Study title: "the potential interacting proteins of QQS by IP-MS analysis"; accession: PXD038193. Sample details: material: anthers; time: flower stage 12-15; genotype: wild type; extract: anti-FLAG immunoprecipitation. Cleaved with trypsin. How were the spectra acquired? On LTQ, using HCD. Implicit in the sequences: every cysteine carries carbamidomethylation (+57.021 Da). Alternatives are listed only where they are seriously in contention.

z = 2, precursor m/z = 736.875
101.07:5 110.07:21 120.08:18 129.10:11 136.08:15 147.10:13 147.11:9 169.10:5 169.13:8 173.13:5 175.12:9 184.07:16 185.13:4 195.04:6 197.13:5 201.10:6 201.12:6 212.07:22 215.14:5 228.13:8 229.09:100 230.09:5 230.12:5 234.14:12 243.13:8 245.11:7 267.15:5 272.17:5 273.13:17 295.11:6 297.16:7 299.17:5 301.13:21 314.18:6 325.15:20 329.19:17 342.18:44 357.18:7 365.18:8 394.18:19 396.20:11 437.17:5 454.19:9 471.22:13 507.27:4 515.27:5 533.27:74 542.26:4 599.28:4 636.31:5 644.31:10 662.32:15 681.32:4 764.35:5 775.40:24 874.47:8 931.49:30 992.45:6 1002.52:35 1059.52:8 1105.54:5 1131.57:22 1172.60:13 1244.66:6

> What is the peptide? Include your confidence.
NNLEAGVIEPAMSK, confident

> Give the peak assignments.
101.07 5 ?
110.07 21 ?
120.08 18 ?
129.10 11 y1-H2O
136.08 15 ?
147.10 13 ?
147.11 9 y1
169.10 5 internal-PA
169.13 8 ?
173.13 5 ?
175.12 9 ?
184.07 16 ?
185.13 4 ?
195.04 6 ?
197.13 5 ?
201.10 6 a2
201.12 6 ?
212.07 22 b2-NH3
215.14 5 internal-LE-CO
228.13 8 internal-NL
229.09 100 b2
230.09 5 ?
230.12 5 ?
234.14 12 y2
243.13 8 internal-LE
245.11 7 ?
267.15 5 ?
272.17 5 ?
273.13 17 ?
295.11 6 ?
297.16 7 ?
299.17 5 ?
301.13 21 ?
314.18 6 ?
325.15 20 b3-NH3
329.19 17 ?
342.18 44 b3
357.18 7 internal-NLE
365.18 8 y3
394.18 19 ?
396.20 11 ?
437.17 5 ?
454.19 9 b4-NH3
471.22 13 b4
507.27 4 ?
515.27 5 y5-H2O
533.27 74 y5
542.26 4 b5
599.28 4 b6
636.31 5 ?
644.31 10 y6-H2O
662.32 15 y6
681.32 4 b7-NH3
764.35 5 ?
775.40 24 y7
874.47 8 y8
931.49 30 y9
992.45 6 ?
1002.52 35 y10
1059.52 8 ?
1105.54 5 ?
1131.57 22 y11
1172.60 13 ?
1244.66 6 y12

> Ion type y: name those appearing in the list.
y1, y2, y3, y5, y6, y7, y8, y9, y10, y11 and y12.

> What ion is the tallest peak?
m/z 229.09 is b2: the first 2 residues (NN), charge 1+.